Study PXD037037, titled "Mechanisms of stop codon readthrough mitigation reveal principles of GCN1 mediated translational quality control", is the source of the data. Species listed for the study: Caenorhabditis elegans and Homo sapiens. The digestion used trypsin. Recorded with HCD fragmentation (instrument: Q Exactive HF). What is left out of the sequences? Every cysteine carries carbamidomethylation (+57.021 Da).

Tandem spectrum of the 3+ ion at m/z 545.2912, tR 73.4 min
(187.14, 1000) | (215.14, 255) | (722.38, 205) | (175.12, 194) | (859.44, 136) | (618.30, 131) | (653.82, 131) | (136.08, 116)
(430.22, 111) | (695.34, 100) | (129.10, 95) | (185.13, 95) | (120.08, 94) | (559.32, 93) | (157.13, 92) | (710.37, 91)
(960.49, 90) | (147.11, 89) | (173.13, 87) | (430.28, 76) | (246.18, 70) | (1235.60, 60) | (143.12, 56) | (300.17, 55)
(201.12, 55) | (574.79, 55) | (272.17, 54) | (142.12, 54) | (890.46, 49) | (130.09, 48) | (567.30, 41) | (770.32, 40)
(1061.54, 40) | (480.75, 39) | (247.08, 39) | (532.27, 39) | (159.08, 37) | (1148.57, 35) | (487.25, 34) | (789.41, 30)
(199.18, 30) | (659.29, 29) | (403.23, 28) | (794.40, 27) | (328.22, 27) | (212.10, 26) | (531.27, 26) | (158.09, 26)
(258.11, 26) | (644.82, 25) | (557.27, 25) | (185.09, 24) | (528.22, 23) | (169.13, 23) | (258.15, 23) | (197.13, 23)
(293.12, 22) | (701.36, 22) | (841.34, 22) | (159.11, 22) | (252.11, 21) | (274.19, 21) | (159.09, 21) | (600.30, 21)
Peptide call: TILASSTTHYEGVVR
Confidence in the match: secure
Monoisotopic mass: 1632.8471 Da | Mass error: +2.8 ppm | Matched intensity: 68% | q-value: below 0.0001 | Source protein: glucuronosyltransferase (ugt-31, Q86S61) | Location: 162-176 | Neutral mass: 1632.852 Da | Residues the ladder does not order: T1-I2, G12-V13
Peak annotations:
(187.14, 1000) = a2+ | (215.14, 255) = b2+ | (722.38, 205) = y6+ | (175.12, 194) = y1+ | (859.44, 136) = y7+ | (618.30, 131) = y11++ | (653.82, 131) = y12++ | (136.08, 116) = imm(Y)
(430.22, 111) = y7++ | (695.34, 100) = ? | (129.10, 95) = ? | (185.13, 95) = int(LA) | (120.08, 94) = ? | (559.32, 93) = y5+ | (157.13, 92) = int(LA-CO) | (710.37, 91) = y13++
(960.49, 90) = y8+ | (147.11, 89) = ? | (173.13, 87) = ? | (430.28, 76) = y4+ | (246.18, 70) = ? | (1235.60, 60) = y11+ | (143.12, 56) = ? | (300.17, 55) = ?
(201.12, 55) = ? | (574.79, 55) = y10++ | (272.17, 54) = ? | (142.12, 54) = ? | (890.46, 49) = ? | (130.09, 48) = ? | (567.30, 41) = ? | (770.32, 40) = ?
(1061.54, 40) = y9+ | (480.75, 39) = y8++ | (247.08, 39) = ? | (532.27, 39) = ? | (159.08, 37) = int(AS) | (1148.57, 35) = y10+ | (487.25, 34) = ? | (789.41, 30) = ?
(199.18, 30) = ? | (659.29, 29) = ? | (403.23, 28) = ? | (794.40, 27) = ? | (328.22, 27) = b3+ | (212.10, 26) = ? | (531.27, 26) = y9++ | (158.09, 26) = y1-NH3+
(258.11, 26) = ? | (644.82, 25) = y12-H2O++ | (557.27, 25) = ? | (185.09, 24) = ? | (528.22, 23) = ? | (169.13, 23) = ? | (258.15, 23) = ? | (197.13, 23) = b2-H2O+
(293.12, 22) = int(YE) | (701.36, 22) = y13-H2O++ | (841.34, 22) = ? | (159.11, 22) = ? | (252.11, 21) = ? | (274.19, 21) = y2+ | (159.09, 21) = ? | (600.30, 21) = ?